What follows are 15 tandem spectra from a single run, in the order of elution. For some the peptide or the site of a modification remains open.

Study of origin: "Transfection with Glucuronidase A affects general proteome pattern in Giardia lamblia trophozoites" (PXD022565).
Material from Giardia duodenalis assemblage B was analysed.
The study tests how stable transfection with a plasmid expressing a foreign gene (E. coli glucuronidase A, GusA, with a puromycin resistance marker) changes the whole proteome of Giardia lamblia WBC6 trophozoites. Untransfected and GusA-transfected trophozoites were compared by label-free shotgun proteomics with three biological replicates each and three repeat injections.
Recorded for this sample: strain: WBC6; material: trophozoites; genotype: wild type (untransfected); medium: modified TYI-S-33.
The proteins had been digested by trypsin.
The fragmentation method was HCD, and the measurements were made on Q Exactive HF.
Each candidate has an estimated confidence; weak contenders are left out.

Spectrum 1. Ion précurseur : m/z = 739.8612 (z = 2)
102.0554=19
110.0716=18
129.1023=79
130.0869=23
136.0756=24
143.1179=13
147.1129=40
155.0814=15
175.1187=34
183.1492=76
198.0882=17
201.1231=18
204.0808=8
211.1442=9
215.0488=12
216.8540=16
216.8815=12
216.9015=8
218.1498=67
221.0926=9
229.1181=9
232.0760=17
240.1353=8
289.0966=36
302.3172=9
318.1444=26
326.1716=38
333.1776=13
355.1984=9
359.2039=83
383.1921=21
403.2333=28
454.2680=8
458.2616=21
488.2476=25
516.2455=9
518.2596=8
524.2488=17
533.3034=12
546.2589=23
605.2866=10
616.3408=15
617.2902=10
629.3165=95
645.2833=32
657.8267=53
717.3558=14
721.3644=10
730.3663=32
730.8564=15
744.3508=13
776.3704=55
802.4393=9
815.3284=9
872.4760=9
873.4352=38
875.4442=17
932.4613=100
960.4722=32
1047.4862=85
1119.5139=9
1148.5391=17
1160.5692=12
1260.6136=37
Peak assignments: 175.1187: y1; 359.2039: y3; 488.2476: y4; 616.3408: y5; 776.3704: y6; 875.4442: y7; 932.4613: y8; 1047.4862: y9; 524.2488: y9(2+); 1160.5692: y10; 629.3165: y11(2+); 657.8267: y12(2+); 221.0926: b2; 318.1444: b3; 546.2589: b5; 1119.5139: b10; 518.2596: a5; 155.0814: int. GP; 183.1492: int. PI-CO; 201.1231: int. ID-CO; 211.1442: int. PI; 229.1181: int. ID; 326.1716: int. PID; 355.1984: int. KEP; 383.1921: int. GPID; 102.0554: immonium E; 136.0756: immonium Y
Candidate sequences:
#1 YGPIDGVC[Carbamidomethyl]KEPSR at M+1 (secure)
Modifications: carbamidomethylation on C8
Calculated monoisotopic mass: 1476.7031 Da

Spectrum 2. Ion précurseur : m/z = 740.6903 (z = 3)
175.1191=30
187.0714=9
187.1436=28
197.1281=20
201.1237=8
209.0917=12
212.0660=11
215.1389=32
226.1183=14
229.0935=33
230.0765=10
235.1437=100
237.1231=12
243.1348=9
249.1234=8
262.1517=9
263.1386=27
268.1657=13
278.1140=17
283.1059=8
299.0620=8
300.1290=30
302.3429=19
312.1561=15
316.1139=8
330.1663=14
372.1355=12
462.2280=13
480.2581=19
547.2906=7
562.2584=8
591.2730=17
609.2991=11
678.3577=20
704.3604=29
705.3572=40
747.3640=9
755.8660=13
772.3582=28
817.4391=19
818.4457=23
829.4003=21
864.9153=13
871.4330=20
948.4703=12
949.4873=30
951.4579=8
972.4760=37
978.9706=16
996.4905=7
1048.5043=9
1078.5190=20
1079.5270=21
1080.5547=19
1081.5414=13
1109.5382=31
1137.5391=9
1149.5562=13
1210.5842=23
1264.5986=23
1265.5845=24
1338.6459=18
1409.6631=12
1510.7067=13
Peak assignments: 175.1191: y1; 262.1517: y2; 480.2581: y4; 609.2991: y5; 772.3582: y6; 871.4330: y7; 972.4760: y8; 1109.5382: y9; 1210.5842: y10; 1338.6459: y11; 1409.6631: y12; 705.3572: y12(2+); 1510.7067: y13; 755.8660: y13(2+); 829.4003: y14(2+); 864.9153: y15(2+); 978.9706: y17(2+); 263.1386: b2; 562.2584: b5; 747.3640: y13-NH3(2+); 235.1437: a2; 201.1237: int. TV; 229.0935: int. NN; 249.1234: int. FT; 278.1140: int. YN; 300.1290: int. NNA
Candidate sequences:
#1 VYNNAFTAQTHTVYEFASR at M+1 (secure)
Modifications: none
Calculated monoisotopic mass: 2218.0443 Da

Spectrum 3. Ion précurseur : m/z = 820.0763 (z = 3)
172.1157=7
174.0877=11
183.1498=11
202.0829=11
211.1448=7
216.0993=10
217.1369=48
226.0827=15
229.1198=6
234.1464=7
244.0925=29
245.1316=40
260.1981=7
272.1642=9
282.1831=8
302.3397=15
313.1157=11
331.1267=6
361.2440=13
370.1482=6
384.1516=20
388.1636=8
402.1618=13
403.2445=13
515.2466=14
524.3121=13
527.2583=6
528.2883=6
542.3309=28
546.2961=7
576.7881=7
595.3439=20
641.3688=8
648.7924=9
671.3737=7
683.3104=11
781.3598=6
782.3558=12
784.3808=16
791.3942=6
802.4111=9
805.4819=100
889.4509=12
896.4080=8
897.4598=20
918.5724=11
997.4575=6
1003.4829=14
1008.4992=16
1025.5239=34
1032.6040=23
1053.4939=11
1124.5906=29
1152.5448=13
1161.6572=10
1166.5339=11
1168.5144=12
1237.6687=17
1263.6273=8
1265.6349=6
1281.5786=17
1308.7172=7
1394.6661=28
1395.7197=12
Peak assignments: 260.1981: y2; 361.2440: y3; 524.3121: y4; 595.3439: y5; 805.4819: y7; 403.2445: y7(2+); 918.5724: y8; 1032.6040: y9; 1161.6572: y10; 202.0829: b2; 388.1636: b3; 782.3558: b7; 896.4080: b8; 997.4575: b9; 1168.5144: b11; 648.7924: b12(2+); 370.1482: b3-H2O; 174.0877: a2; 282.1831: int. PIA; 546.2961: int. PIAYT
Candidate sequences:
#1 NSWSAHVNTGNQENLPIAYTIK at M+1 (secure)
Modifications: none
Calculated monoisotopic mass: 2456.2084 Da

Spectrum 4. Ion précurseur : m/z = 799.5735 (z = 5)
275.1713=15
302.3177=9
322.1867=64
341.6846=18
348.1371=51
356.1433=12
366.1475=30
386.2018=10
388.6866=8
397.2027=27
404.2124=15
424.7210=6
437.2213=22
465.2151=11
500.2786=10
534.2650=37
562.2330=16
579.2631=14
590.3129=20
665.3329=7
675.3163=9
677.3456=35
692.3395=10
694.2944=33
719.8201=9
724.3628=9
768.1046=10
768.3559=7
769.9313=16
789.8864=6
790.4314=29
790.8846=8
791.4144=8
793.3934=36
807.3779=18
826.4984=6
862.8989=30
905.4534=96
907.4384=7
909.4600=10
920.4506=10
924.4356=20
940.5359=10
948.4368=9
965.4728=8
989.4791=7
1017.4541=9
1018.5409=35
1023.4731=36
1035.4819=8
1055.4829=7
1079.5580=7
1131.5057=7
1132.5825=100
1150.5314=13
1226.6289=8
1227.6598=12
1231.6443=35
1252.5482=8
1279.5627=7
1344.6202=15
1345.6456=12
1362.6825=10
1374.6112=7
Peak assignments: 322.1867: y2; 534.2650: y4; 694.2944: y5; 807.3779: y6; 920.4506: y7; 1035.4819: y8; 862.8989: y14(2+); 1023.4731: y25(3+); 665.3329: b6; 793.3934: b7; 397.2027: b7(2+); 924.4356: b8; 1150.5314: b10; 1279.5627: b11; 388.6866: b7-NH3(2+); 356.1433: int. PEE
Candidate sequences:
#1 TLAHQNQMPEEPIHWDKPDPSDKFDDLLC[Carbamidomethyl]PDFR at M+2 (probable)
Modifications: carbamidomethylation on C29
Calculated monoisotopic mass: 3990.8305 Da

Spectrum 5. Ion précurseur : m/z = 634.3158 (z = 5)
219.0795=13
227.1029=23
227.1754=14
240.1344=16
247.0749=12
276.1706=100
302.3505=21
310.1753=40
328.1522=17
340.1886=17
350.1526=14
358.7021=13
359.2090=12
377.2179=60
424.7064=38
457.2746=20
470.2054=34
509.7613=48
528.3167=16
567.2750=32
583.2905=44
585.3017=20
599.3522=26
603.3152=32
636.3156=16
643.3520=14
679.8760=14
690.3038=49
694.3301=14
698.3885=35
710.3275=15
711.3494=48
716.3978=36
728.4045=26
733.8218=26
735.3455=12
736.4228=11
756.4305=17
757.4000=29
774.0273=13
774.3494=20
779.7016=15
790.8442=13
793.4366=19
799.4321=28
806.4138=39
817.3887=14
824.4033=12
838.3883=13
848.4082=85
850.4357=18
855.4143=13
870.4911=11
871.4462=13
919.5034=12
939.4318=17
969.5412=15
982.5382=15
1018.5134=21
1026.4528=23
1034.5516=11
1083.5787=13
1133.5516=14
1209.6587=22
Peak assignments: 310.1753: y2; 470.2054: y3; 583.2905: y4; 711.3494: y5; 848.4082: y6; 424.7064: y6(2+); 1018.5134: y8; 509.7613: y8(2+); 1133.5516: y9; 567.2750: y9(2+); 690.3038: y11(2+); 733.8218: y12(2+); 790.8442: y13(2+); 779.7016: y19(3+); 817.3887: y20(3+); 276.1706: b2; 377.2179: b3; 603.3152: b5; 716.3978: b6; 358.7021: b6(2+); 679.8760: b11(2+); 736.4228: b12(2+); 793.4366: b13(2+); 694.3301: y5-NH3; 359.2090: b3-H2O; 585.3017: b5-H2O; 698.3885: b6-H2O; 219.0795: int. DM-CO; 227.1029: int. PE; 227.1754: int. LL; 247.0749: int. DM; 328.1522: int. TPE; 340.1886: int. PEL
Candidate sequences:
#1 FKTPELLFRPELNNSDMDGIHQLC[Carbamidomethyl]YK at M+2 (probable)
Modifications: carbamidomethylation on C24
Calculated monoisotopic mass: 3164.5423 Da

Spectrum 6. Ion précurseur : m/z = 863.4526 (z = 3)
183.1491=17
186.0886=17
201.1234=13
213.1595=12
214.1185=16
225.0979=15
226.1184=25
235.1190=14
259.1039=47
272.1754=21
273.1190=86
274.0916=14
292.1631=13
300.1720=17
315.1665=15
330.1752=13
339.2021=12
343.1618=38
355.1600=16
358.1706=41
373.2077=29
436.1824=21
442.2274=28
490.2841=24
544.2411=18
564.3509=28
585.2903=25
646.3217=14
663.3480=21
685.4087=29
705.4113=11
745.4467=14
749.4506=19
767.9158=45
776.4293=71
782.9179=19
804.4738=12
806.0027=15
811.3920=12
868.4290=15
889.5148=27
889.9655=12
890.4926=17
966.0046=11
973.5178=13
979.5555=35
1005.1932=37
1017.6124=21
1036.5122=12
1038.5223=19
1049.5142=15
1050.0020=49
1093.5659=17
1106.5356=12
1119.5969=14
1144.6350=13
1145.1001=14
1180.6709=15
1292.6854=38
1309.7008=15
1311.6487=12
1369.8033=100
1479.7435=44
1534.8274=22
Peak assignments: 745.4467: y7; 979.5555: y9; 490.2841: y9(2+); 1292.6854: y12; 966.0046: y17(2+); 300.1720: b2; 544.2411: b4; 272.1754: a2
Candidate sequences:
#1 IWDEIYIAYKPTDPHAVLSVEK at M+1 (favoured)

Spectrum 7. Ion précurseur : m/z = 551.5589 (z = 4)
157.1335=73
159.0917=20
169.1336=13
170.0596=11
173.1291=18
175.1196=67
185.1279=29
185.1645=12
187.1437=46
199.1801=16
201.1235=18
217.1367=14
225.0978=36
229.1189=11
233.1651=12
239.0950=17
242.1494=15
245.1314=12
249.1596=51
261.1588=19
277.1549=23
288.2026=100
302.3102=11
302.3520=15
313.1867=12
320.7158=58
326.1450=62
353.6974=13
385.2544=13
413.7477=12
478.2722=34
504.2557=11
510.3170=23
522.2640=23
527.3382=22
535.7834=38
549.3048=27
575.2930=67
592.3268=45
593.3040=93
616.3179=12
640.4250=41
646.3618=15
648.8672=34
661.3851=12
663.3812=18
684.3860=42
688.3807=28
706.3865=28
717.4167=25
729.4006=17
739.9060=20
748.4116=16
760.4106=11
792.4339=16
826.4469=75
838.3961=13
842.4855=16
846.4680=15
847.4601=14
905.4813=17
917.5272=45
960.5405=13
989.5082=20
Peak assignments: 175.1196: y1; 527.3382: y4; 640.4250: y5; 320.7158: y5(2+); 413.7477: y7(2+); 478.2722: y8(2+); 535.7834: y9(2+); 592.3268: y10(2+); 648.8672: y11(2+); 684.3860: y12(2+); 748.4116: y13(2+); 225.0978: b2; 326.1450: b3; 522.2640: b5; 593.3040: b6; 706.3865: b7; 353.6974: b7(2+); 905.4813: b9; 510.3170: y4-NH3; 739.9060: y13-NH3(2+); 504.2557: b5-H2O; 575.2930: b6-H2O; 688.3807: b7-H2O; 157.1335: int. AI-CO; 185.1279: int. AI; 201.1235: int. LD-CO; 229.1189: int. LD; 242.1494: int. IQ; 313.1867: int. AIQ
Candidate sequences:
#1 SHTPVAIQALLDEADIPVRR at M+2 (secure)
Modifications: none
Calculated monoisotopic mass: 2200.1964 Da

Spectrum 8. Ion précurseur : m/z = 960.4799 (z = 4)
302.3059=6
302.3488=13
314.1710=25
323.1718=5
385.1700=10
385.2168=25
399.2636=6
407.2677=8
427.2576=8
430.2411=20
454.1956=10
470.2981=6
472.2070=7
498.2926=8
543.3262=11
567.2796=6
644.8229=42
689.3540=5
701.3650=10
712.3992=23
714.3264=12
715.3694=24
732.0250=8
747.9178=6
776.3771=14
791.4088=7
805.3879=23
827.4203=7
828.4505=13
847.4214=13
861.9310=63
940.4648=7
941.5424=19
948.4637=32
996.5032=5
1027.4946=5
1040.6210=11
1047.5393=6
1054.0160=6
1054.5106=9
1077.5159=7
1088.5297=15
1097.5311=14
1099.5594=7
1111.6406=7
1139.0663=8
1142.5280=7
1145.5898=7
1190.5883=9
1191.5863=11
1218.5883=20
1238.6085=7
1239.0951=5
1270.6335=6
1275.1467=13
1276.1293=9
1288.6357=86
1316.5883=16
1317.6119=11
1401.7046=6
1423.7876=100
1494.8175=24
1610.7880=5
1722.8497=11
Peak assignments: 689.3540: y6; 776.3771: y7; 847.4214: y8; 948.4637: y9; 1047.5393: y10; 1191.5863: y12; 1288.6357: y13; 644.8229: y13(2+); 1401.7046: y14; 701.3650: y14(2+); 1099.5594: b9; 1316.5883: b11; 805.3879: b14(2+); 1722.8497: b15; 861.9310: b15(2+); 996.5032: b18(2+); 1054.0160: b19(2+); 1097.5311: b20(2+); 732.0250: b20(3+); 1218.5883: b22(2+); 1275.1467: b23(2+); 1270.6335: y13-H2O; 1088.5297: b20-H2O(2+); 385.1700: int. PTAD; 407.2677: int. PPVL; 472.2070: int. PTADS; 1054.5106: b19(2+) iso1
Candidate sequences:
#1 KLADEIEHYGC[Carbamidomethyl]PPVLPTADSLELPGSVTASENAIDK at M+2 (probable)
Modifications: carbamidomethylation on C11
Calculated monoisotopic mass: 3835.8826 Da

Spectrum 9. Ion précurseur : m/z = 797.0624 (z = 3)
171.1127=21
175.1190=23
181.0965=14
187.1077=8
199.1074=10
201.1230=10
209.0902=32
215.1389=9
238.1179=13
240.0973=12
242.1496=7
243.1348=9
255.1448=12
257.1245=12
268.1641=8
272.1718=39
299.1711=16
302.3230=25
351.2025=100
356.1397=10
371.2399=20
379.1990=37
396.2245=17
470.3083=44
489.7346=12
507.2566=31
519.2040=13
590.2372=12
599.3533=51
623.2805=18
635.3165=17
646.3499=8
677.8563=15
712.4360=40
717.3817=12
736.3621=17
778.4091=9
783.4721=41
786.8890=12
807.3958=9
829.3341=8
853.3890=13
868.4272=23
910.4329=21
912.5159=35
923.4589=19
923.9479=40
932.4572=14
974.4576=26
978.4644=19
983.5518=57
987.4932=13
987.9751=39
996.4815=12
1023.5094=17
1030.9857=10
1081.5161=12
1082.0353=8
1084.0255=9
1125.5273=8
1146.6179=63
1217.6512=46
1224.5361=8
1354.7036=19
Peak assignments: 175.1190: y1; 272.1718: y2; 371.2399: y3; 470.3083: y4; 599.3533: y5; 712.4360: y6; 783.4721: y7; 912.5159: y8; 983.5518: y9; 1146.6179: y10; 1217.6512: y11; 1354.7036: y12; 677.8563: y12(2+); 786.8890: y14(2+); 868.4272: y15(2+); 932.4572: y16(2+); 996.4815: y17(2+); 255.1448: y2-NH3; 923.4589: y16-H2O(2+); 923.9479: y16-NH3(2+); 987.9751: y17-NH3(2+); 209.0902: b2-H2O; 379.1990: b4-H2O; 507.2566: b5-H2O; 635.3165: b6-H2O; 1224.5361: b11-H2O; 199.1074: a2; 171.1127: int. GL; 215.1389: int. LE-CO; 242.1496: int. LQ; 243.1348: int. LE; 257.1245: int. QQ; 268.1641: int. PGL; 299.1711: int. GLQ; 356.1397: int. SMH; 396.2245: int. PGLQ; 519.2040: int. YSMH
Candidate sequences:
#1 EPGLQQYSMHAYAEALEVVPR at M+1 (secure)
Modifications: none
Calculated monoisotopic mass: 2387.1580 Da

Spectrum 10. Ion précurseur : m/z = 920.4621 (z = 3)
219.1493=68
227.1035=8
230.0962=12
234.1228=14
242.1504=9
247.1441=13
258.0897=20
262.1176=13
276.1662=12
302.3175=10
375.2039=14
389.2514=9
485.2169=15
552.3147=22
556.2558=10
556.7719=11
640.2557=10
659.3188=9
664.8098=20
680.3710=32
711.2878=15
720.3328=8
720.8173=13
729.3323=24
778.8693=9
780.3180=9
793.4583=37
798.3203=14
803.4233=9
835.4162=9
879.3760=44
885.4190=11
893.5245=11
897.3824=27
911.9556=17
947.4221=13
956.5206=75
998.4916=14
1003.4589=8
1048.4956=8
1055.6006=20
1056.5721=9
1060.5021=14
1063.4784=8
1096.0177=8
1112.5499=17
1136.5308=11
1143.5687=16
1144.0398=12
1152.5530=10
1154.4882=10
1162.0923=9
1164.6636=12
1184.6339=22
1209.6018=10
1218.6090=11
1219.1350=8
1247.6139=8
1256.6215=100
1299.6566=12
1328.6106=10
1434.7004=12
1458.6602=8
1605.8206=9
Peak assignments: 276.1662: y2; 389.2514: y3; 552.3147: y4; 680.3710: y5; 793.4583: y6; 956.5206: y7; 1184.6339: y9; 1299.6566: y10; 1143.5687: y18(2+); 1256.6215: y20(2+); 247.1441: b2; 1247.6139: y20-H2O(2+); 778.8693: b13-H2O(2+); 219.1493: a2; 227.1035: int. PE; 242.1504: int. LQ; 659.3188: int. PEERF
Candidate sequences:
#1 FVPEERFPELNTDEVYLQYLTR at M+1 (secure)
Modifications: none
Calculated monoisotopic mass: 2757.3650 Da

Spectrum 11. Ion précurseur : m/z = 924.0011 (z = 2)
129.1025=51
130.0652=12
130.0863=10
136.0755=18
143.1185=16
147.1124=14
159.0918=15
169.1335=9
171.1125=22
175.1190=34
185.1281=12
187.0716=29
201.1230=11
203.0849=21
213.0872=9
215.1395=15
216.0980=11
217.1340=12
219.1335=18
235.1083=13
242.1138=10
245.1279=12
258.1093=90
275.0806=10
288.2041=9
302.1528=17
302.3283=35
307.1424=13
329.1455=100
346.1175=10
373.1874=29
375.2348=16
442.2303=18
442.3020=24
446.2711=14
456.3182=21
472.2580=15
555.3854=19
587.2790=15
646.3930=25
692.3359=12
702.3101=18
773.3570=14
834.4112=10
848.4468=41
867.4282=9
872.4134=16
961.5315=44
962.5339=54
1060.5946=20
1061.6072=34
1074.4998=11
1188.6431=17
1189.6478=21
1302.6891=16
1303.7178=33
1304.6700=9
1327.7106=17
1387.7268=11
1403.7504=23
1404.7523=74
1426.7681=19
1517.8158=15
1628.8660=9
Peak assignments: 175.1190: y1; 288.2041: y2; 375.2348: y3; 446.2711: y4; 646.3930: y6; 848.4468: y8; 961.5315: y9; 1060.5946: y10; 1403.7504: y13; 187.0716: b2; 258.1093: b3; 329.1455: b4; 442.2303: b5; 867.4282: b9-NH3; 962.5339: y9 iso1; 1061.6072: y10 iso1; 1404.7523: y13 iso1
Candidate sequences:
#1 DAAAITNQVISDSLASIR at M+2 (favoured)
#2 DAAAITNQ[Deamidated]VISDSLASIR at M+1 (outside chance)
#3 DAAAITN[Deamidated]QVISDSLASIR at M+1 (outside chance)
Either deamidation, or the instrument picked a heavier isotope.

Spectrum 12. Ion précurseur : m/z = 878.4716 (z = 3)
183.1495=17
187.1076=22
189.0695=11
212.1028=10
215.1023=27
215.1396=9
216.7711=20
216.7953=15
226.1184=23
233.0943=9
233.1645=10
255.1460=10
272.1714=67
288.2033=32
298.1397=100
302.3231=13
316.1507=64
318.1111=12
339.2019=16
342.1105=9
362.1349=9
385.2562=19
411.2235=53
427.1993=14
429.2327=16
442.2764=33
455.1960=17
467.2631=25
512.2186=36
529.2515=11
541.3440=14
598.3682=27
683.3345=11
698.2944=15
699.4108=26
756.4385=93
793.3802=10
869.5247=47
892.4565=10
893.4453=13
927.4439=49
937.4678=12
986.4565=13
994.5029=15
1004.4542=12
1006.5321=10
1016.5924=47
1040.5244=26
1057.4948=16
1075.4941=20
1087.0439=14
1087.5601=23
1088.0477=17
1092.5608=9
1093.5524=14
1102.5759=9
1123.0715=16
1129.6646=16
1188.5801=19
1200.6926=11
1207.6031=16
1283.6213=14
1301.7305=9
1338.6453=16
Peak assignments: 272.1714: y2; 385.2562: y3; 442.2764: y4; 541.3440: y5; 598.3682: y6; 699.4108: y7; 756.4385: y8; 869.5247: y9; 1016.5924: y10; 1129.6646: y11; 1200.6926: y12; 1102.5759: y21(2+); 215.1023: b2; 316.1507: b3; 429.2327: b4; 255.1460: y2-NH3; 298.1397: b3-H2O; 411.2235: b4-H2O; 1093.5524: b10-H2O; 187.1076: a2; 215.1396: int. TI; 226.1184: int. PQ; 339.2019: int. IPQ; 467.2631: int. PQLQ; 683.3345: int. PQLQSE
Candidate sequences:
#1 DVTIPQLQSEGYTAIFIGTGVGIPR at M+1 (secure)
Modifications: none
Calculated monoisotopic mass: 2631.3908 Da

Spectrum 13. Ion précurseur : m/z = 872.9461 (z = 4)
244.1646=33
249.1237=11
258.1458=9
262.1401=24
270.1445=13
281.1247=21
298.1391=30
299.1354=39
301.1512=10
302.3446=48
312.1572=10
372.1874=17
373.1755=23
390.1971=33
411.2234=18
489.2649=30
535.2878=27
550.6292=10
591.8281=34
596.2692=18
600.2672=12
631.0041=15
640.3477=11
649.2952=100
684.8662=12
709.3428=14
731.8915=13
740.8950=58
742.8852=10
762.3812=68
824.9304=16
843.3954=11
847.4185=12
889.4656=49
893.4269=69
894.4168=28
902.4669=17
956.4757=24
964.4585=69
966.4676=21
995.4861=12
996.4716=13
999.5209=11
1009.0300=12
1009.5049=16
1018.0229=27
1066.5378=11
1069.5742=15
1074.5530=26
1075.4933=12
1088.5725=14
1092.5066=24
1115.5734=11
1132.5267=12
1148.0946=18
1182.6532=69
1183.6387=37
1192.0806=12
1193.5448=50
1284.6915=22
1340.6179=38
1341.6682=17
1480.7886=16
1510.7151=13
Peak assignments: 262.1401: y2; 390.1971: y3; 489.2649: y4; 649.2952: y5; 762.3812: y6; 893.4269: y7; 964.4585: y8; 1092.5066: y9; 1193.5448: y10; 1340.6179: y11; 1510.7151: y13; 1069.5742: b9; 535.2878: b9(2+); 1182.6532: b10; 591.8281: b10(2+); 640.3477: b11(2+); 1480.7886: b13; 740.8950: b13(2+); 824.9304: b15(2+); 889.4656: b16(2+); 631.0041: b17(3+); 1018.0229: b19(2+); 1074.5530: b20(2+); 1148.0946: b21(2+); 372.1874: y3-H2O; 373.1755: y3-NH3; 1075.4933: y9-NH3; 847.4185: y15-NH3(2+); 995.4861: y18-H2O(2+); 731.8915: b13-H2O(2+); 1009.0300: b19-H2O(2+); 1009.5049: b19-NH3(2+); 249.1237: int. FT; 258.1458: int. LSG; 281.1247: int. PSN-H2O; 298.1391: int. PAE; 299.1354: int. PSN; 301.1512: int. TQA; 411.2234: int. PAEL; 596.2692: int. PSNPAE
Candidate sequences:
#1 LIKDLHYDALPSNPAELSGLFTQAMLC[Carbamidomethyl]VQDK at M+1 (secure)
Modifications: carbamidomethylation on C27
Calculated monoisotopic mass: 3486.7527 Da

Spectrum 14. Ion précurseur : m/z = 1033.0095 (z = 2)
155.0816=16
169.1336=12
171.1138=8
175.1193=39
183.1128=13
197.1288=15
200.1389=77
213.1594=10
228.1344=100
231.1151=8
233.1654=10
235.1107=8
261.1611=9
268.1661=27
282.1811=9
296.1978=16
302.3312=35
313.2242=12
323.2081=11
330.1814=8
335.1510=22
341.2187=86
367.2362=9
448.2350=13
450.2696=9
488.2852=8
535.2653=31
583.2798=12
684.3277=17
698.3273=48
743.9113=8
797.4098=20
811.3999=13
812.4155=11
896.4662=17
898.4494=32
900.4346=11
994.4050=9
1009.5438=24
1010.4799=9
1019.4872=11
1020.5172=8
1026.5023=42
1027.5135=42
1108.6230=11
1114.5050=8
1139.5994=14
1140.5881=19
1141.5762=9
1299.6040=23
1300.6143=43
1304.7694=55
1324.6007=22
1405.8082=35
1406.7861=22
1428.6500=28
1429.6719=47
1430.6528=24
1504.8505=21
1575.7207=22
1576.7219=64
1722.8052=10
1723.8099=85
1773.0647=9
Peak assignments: 175.1193: y1; 335.1510: y2; 448.2350: y3; 535.2653: y4; 698.3273: y5; 811.3999: y6; 898.4494: y7; 1026.5023: y8; 1139.5994: y9; 1299.6040: y10; 1428.6500: y11; 1575.7207: y12; 1722.8052: y13; 228.1344: b2; 341.2187: b3; 488.2852: b4; 323.2081: b3-H2O; 1019.4872: b8-H2O; 200.1389: a2; 313.2242: a3; 233.1654: int. IF-CO; 261.1611: int. IF; 1027.5135: y8 iso1; 1300.6143: y10 iso1; 1576.7219: y12 iso1; 1723.8099: y13 iso1
Candidate sequences:
#1 NLIFFEC[Carbamidomethyl]IQSIYSIC[Carbamidomethyl]R at M+2 (secure)
Modifications: carbamidomethylation on C7 and carbamidomethylation on C15
Calculated monoisotopic mass: 2062.0016 Da

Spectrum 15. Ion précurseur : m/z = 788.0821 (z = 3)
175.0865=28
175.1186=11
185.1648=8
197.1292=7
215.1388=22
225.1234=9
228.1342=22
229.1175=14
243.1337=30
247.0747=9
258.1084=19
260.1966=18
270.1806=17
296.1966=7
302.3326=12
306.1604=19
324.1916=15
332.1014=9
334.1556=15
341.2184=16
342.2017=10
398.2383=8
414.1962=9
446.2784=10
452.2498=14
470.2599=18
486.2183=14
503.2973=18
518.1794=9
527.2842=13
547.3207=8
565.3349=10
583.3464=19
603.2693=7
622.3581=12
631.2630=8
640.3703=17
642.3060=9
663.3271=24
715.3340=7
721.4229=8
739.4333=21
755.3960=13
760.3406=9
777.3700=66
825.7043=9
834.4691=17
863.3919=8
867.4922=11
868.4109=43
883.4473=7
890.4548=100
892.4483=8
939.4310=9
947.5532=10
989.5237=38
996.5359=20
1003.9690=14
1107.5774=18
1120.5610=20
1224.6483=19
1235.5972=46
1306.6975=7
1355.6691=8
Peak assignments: 260.1966: y2; 446.2784: y3; 503.2973: y4; 663.3271: y5; 777.3700: y6; 890.4548: y7; 989.5237: y8; 243.1337: b2; 342.2017: b3; 470.2599: b4; 583.3464: b5; 640.3703: b6; 739.4333: b7; 867.4922: b8; 996.5359: b9; 1224.6483: b11; 760.3406: y6-NH3; 1107.5774: y19-NH3(2+); 225.1234: b2-H2O; 324.1916: b3-H2O; 452.2498: b4-H2O; 565.3349: b5-H2O; 622.3581: b6-H2O; 721.4229: b7-H2O; 215.1388: a2; 228.1342: int. VQ; 229.1175: int. ID; 258.1084: int. QE; 270.1806: int. LGV; 332.1014: int. NC[Carbamidomethyl]G; 341.2184: int. LVQ; 398.2383: int. VQLG; 414.1962: int. GVQE; 486.2183: int. QEID; 518.1794: int. NC[Carbamidomethyl]GW
Candidate sequences:
#1 ELVQLGVQEIDM[Oxidation]VINC[Carbamidomethyl]GWLK at M+2 (probable)
Modifications: oxidation on M12 and carbamidomethylation on C16
Calculated monoisotopic mass: 2359.1916 Da